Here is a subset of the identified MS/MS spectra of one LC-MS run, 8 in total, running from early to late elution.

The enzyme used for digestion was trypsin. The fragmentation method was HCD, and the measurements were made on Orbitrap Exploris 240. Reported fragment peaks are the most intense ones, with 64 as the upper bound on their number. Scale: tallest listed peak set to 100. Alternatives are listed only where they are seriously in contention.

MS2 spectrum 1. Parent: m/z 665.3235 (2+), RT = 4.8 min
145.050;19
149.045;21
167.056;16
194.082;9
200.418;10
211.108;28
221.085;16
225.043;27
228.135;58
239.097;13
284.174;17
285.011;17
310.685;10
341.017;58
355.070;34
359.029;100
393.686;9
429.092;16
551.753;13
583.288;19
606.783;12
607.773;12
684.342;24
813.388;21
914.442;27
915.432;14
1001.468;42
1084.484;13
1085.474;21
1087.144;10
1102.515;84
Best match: VQTSTETGNQHK - almost certain
What each peak is:
284.174  y2
583.288  y5
684.342  y6
813.388  y7
914.442  y8
1001.468  y9
1102.515  y10
551.753  y10++
228.135  b2
1084.484  y10-H2O
1085.474  y10-NH3
606.783  y11-H2O++
211.108  b2-NH3

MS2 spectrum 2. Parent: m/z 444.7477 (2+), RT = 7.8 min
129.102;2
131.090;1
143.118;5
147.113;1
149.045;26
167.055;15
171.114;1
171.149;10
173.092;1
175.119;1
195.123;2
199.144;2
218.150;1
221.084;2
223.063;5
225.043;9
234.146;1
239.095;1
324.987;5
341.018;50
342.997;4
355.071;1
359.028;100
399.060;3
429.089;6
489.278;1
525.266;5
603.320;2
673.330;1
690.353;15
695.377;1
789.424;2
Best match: VVSNTVNR - highly likely
What each peak is:
175.119  y1
489.278  y4
603.320  y5
690.353  y6
789.424  y7
199.144  b2
673.330  y6-NH3
171.149  a2

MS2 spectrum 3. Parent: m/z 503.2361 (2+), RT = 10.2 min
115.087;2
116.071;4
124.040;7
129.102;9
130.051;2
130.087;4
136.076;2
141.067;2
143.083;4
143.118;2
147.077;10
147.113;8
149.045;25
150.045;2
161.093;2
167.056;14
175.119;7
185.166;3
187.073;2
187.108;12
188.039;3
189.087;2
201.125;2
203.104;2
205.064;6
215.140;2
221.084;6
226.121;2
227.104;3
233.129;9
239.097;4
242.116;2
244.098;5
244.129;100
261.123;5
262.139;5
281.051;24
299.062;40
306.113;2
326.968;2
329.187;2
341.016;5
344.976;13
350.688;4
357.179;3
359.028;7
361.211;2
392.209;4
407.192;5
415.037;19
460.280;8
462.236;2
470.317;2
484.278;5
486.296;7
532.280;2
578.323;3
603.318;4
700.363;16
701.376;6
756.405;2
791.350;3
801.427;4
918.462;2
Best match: GM(+15.99)TPAEVER - highly likely
What each peak is:
175.119  y1
532.280  y4
603.318  y5
700.363  y6
350.688  y6++
205.064  b2
306.113  b3
392.209  y7-H2O++
141.067  b2-CH4SO
242.116  b3-CH4SO

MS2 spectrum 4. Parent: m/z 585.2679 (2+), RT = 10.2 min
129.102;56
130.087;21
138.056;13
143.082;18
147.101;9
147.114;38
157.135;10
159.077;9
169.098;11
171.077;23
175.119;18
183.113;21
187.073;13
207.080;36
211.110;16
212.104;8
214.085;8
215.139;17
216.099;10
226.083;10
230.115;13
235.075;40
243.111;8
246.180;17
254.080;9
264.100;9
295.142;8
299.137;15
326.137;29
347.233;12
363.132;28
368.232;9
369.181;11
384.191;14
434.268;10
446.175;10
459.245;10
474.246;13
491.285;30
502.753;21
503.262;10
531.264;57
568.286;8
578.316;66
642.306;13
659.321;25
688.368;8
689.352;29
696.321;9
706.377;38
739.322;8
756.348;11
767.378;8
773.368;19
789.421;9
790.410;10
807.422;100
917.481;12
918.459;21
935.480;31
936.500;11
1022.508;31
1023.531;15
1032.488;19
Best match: (-17.03)-QVDANQGGNQR - almost certain
What each peak is:
175.119  y1
474.246  y4
531.264  y5
659.321  y6
773.368  y7
211.110  b2
326.137  b3
642.306  y6-NH3
756.348  y7-NH3
183.113  a2

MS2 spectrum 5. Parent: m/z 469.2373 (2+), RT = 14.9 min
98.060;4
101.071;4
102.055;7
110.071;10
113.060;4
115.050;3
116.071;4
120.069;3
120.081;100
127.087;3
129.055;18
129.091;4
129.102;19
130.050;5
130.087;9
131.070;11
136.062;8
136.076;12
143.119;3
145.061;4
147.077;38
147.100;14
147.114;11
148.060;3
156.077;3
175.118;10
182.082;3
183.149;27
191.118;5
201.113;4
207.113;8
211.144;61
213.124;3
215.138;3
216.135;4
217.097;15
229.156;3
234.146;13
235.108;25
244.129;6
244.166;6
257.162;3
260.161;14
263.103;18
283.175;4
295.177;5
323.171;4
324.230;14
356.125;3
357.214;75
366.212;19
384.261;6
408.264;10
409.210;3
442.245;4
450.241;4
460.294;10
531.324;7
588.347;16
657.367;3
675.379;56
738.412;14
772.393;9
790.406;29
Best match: FDSGASVVR - highly likely
What each peak is:
175.118  y1
531.324  y5
588.347  y6
675.379  y7
790.406  y8
263.103  b2
257.162  y2-NH3
657.367  y7-H2O
772.393  y8-H2O
235.108  a2
357.214  int. ASVV
120.081  imm(F)

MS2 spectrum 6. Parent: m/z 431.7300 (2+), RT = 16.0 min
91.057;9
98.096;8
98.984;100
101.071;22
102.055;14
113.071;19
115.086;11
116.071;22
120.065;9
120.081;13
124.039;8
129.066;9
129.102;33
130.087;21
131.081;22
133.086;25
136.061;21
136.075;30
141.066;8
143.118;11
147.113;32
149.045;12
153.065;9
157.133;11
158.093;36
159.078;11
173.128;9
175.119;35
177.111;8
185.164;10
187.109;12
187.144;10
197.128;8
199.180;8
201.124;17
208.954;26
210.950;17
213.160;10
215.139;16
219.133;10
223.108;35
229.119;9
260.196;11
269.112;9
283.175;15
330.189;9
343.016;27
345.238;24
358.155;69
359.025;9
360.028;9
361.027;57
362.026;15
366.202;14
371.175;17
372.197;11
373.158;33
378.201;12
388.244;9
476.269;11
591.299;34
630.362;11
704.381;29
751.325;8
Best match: GTLDESLK - highly likely
What each peak is:
147.113  y1
260.196  y2
476.269  y4
591.299  y5
704.381  y6
159.078  b2
129.102  y1-H2O
130.087  y1-NH3
141.066  b2-H2O
131.081  a2
102.055  imm(E)

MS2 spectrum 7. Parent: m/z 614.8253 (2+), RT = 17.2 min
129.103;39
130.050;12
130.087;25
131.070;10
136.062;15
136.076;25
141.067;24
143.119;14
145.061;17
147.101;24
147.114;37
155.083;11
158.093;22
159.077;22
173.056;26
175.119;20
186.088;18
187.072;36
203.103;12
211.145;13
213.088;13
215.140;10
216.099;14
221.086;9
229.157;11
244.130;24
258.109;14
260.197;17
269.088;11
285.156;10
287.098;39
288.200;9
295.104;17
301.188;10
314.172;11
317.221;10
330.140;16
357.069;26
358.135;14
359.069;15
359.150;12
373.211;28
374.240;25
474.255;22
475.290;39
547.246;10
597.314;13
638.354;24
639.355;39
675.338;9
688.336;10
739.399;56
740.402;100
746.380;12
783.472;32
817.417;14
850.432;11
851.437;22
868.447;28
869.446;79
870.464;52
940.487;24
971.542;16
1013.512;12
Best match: GEATSPLVTPEK - almost certain
What each peak is:
147.114  y1
373.211  y3
474.255  y4
783.472  y7
971.542  y9
187.072  b2
258.109  b3
359.150  b4
129.103  y1-H2O
130.087  y1-NH3
159.077  a2
Further peaks fit a co-eluting peptide: GDNAETYTGGLK/2 at m/z 613.29, with b2 173.056, y2 260.197, b3 287.098, y3 317.221, b4 358.135, y4 374.240, y5 475.290, y6 638.354, y7 739.399, y8 868.447

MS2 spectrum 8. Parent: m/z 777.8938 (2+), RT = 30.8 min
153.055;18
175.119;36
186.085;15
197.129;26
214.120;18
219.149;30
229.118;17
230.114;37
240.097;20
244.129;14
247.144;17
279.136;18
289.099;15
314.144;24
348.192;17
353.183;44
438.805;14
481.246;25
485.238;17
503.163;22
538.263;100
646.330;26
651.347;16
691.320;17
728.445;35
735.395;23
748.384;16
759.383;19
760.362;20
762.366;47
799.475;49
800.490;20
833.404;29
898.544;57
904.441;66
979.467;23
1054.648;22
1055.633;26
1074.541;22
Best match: (-17.03)-QLQQGLAAASDDNLK - almost certain
What each peak is:
691.320  y6
762.366  y7
833.404  y8
904.441  y9
1074.541  y11
353.183  b3
481.246  b4
538.263  b5
651.347  b6
197.129  a2
214.120  int. AAA
230.114  int. AAS
314.144  int. QQG